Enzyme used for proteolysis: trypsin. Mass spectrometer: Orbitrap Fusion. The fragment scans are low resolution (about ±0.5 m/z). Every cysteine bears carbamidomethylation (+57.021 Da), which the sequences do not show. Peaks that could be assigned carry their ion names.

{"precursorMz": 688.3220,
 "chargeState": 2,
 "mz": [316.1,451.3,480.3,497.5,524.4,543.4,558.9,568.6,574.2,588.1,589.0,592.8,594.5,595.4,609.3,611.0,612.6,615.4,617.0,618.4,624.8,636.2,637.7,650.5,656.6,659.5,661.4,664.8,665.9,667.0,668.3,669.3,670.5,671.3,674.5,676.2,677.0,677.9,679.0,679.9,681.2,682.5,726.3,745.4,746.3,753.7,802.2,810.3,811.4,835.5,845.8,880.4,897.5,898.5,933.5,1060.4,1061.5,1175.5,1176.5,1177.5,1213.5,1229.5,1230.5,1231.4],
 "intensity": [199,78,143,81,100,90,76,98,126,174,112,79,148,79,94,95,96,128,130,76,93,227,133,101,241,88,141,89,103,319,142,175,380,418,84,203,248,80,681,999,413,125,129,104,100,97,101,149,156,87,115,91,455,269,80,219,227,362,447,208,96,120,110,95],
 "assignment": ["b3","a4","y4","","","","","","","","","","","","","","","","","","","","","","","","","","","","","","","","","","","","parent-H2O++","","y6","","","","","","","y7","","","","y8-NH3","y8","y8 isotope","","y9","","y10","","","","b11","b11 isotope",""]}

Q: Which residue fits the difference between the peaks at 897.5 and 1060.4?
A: The observed gap, 162.9, agrees with the residue mass of tyrosine (Y), 163.1.

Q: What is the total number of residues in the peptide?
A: Length: 12 residues.

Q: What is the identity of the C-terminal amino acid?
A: Lysine (K)

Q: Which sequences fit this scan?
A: SLDYSESNGYIK
Conf.: firm

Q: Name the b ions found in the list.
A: b3 and b11.

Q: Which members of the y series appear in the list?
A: y4, y6, y7, y8, y9 and y10.

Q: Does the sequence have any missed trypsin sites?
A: Zero missed sites.

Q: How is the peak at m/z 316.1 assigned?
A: Identity of m/z 316.1: b3 - the first 3 residues (SLD), charge 1+.